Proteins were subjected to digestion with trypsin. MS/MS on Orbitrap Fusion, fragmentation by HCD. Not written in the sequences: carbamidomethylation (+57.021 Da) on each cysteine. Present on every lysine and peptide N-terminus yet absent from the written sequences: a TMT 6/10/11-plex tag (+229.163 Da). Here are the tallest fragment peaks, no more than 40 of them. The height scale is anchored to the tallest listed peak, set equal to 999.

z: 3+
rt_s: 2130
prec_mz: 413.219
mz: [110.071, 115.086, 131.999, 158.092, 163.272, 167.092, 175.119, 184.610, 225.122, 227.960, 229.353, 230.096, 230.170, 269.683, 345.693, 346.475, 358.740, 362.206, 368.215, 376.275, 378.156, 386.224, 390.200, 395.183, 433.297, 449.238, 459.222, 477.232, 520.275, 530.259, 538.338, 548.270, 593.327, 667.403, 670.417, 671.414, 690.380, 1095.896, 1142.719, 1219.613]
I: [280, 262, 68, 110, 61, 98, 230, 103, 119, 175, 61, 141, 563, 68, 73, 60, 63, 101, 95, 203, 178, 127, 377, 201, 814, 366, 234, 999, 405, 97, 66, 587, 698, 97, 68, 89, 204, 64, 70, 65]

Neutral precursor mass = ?
1236.635 Da, from (m/z − 1.00728) × 3.

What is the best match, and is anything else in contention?
- CSAPCGK | 99%

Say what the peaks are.
230.17 -> intact tag | 345.69 -> y4++ | 362.21 -> a1+ | 376.28 -> y1+ | 390.20 -> b1+ | 433.30 -> y2+ | 449.24 -> a2+ | 459.22 -> b2-H2O+ | 477.23 -> b2+ | 520.28 -> a3+ | 530.26 -> b3-H2O+ | 548.27 -> b3+ | 593.33 -> y3+ | 690.38 -> y4+

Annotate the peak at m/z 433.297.
Peak m/z 433.297 -> y2+: the last 2 residues (GK), charge 1+.

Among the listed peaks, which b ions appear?
b1, b2 and b3.

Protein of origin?
Papilin (Ppn, Q868Z9), residues 588 to 594; it is shared, with other genes numbering 1.